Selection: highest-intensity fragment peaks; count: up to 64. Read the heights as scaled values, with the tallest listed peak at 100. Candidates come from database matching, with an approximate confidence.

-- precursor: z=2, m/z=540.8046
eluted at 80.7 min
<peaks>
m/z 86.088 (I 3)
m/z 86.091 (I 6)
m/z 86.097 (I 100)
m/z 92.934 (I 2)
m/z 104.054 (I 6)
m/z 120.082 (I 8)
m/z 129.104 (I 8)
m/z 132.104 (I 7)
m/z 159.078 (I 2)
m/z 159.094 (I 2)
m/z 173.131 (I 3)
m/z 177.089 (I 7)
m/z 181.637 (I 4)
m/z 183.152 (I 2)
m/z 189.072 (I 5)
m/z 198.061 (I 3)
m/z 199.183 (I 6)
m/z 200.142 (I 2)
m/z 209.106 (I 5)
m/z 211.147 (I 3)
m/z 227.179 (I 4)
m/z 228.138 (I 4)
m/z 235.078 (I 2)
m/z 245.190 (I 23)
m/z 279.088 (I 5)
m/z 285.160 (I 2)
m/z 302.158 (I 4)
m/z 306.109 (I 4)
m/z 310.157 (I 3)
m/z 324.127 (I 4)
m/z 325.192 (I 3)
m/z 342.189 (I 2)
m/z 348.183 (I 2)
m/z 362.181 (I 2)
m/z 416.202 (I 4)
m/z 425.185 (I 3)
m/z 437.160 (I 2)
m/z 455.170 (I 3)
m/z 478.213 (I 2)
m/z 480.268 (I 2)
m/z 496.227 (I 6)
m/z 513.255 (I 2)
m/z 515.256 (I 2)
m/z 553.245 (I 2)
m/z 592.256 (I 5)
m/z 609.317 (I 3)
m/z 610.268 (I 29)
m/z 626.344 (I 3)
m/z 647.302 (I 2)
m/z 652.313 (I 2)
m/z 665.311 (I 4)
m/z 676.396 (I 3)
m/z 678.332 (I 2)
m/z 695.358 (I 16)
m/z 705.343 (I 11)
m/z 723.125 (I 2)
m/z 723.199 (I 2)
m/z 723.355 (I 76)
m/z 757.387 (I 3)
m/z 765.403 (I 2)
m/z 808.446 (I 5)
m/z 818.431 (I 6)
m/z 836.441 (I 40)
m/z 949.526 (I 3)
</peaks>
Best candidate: AHTDAGGIILL
Estimated confidence: likely, 70%
Could also be: AHTDAGGLILL (long shot, 30%)
I/L variants: identical fragment masses.
Interpreted peaks, taking the likeliest candidate: imm(L/I) 86.097; y1 132.104; b2 209.106; y2-H2O 227.179; int(GGI) 228.138; y2 245.190; b3 310.157; b8++ 362.181; b4 425.185; b5-H2O 478.213; b5 496.227; b6 553.245; b7-H2O 592.256; b7 610.268; a8 695.358; b8-H2O 705.343; b8 723.355; a9 808.446; b9-H2O 818.431; b9 836.441; b10 949.526

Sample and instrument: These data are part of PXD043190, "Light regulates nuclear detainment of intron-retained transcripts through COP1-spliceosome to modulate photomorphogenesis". The sample analysed here came from Arabidopsis thaliana. Recorded for this sample: genotype: DCS2 overexpression (YFP tag); treatment: immunoprecipitation bait DCS2 (YFP tag). Proteins were cut into peptides with trypsin. The measurements used Orbitrap Fusion as the mass spectrometer and HCD for fragmentation.